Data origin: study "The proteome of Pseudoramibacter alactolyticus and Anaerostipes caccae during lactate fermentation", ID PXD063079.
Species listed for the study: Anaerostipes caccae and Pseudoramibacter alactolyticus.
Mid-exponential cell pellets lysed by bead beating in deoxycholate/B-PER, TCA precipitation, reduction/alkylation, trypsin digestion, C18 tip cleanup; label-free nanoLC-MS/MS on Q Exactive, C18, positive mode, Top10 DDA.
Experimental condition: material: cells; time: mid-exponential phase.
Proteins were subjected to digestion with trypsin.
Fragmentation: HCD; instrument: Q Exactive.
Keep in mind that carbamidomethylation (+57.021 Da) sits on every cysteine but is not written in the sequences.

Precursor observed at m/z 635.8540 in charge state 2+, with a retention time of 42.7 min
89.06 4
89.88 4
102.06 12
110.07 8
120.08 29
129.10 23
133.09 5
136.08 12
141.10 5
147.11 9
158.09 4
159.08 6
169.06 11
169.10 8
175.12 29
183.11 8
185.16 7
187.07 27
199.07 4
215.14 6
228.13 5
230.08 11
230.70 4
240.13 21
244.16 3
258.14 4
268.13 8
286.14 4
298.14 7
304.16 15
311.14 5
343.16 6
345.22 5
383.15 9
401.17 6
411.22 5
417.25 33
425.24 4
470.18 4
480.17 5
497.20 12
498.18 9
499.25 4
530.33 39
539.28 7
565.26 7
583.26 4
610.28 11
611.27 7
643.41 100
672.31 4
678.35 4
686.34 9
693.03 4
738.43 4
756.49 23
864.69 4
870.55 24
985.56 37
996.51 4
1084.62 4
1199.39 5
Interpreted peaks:
175.12,y1
304.16,y2
417.25,y3
530.33,y4
643.41,y5
756.49,y6
870.55,y7
985.56,y8
1084.62,y9
187.07,b2
286.14,b3
401.17,b4
158.09,y1-NH3
169.06,b2-H2O
268.13,b3-H2O
383.15,b4-H2O
497.20,b5-H2O
498.18,b5-NH3
610.28,b6-H2O
611.27,b6-NH3
102.06,a1
159.08,a2
258.14,a3
228.13,int(NI)
230.08,int(DN)
343.16,int(DNI)
Ranked matches:
* EGVDNILILER | 99%
Mods: none; Precursor mass error: +0.5 ppm; Share of listed intensity explained: 64%; Backbone bonds with an ion: 9 of 10; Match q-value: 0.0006; Protein match: Pyridine nucleotide-disulfide oxidoreductase (HMP0721_2297, E6MJW2); Protein positions: 23-33; Residues whose order the peaks leave open: E1-G2